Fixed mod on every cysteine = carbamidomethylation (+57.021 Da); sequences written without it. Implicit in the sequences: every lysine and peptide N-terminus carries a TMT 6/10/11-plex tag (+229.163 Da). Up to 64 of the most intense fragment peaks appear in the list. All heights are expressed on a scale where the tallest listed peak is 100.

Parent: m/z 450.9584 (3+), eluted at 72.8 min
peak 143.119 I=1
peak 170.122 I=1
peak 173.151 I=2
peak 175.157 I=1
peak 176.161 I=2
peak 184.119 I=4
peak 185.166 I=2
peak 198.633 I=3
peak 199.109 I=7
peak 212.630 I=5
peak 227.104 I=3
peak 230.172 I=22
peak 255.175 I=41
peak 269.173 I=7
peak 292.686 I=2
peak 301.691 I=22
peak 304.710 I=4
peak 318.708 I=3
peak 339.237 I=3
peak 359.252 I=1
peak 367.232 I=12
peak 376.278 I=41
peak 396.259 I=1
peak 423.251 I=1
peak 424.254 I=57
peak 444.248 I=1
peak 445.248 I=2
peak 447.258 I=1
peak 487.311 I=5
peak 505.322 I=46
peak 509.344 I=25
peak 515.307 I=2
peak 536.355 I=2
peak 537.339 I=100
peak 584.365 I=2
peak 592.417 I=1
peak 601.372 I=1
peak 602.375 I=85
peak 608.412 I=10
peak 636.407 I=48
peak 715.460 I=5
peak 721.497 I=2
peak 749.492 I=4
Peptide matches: {"HGIVLPEK": "99%"}
Formula: C57[13C]8H109N13[15N]2O15
Monoisotopic mass: 1349.8437 Da
Error: +7.2 ppm
Share of listed intensity explained: 88%
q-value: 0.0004
Protein match: DNA primase (dnaG, B8FTY2)
Residues: 93-100
Measured neutral mass: 1349.853 Da
Marked peaks:
- b3, 537.34
- y3, 602.38
- b2, 424.25
- b4, 636.41
- y2, 505.32
- y1, 376.28
- a3, 509.34
- intact tag, 230.17
- y3 2+, 301.69
- b1, 367.23
- a4, 608.41
- b3 2+, 269.17
- internal PE-CO, 199.11
- y2-H2O, 487.31
- b2 2+, 212.63
- y4, 715.46
- b1 2+, 184.12
- b5, 749.49
- a1, 339.24
- b4 2+, 318.71
- internal PE, 227.10
- y3-H2O, 584.37
- a5, 721.50
- y3-H2O 2+, 292.69
- a2, 396.26
- y1-NH3, 359.25

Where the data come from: Species sampled: Desulfitobacterium hafniense DCB-2. The sample was digested using trypsin. Instrument = Orbitrap Fusion Lumos; fragmentation = HCD.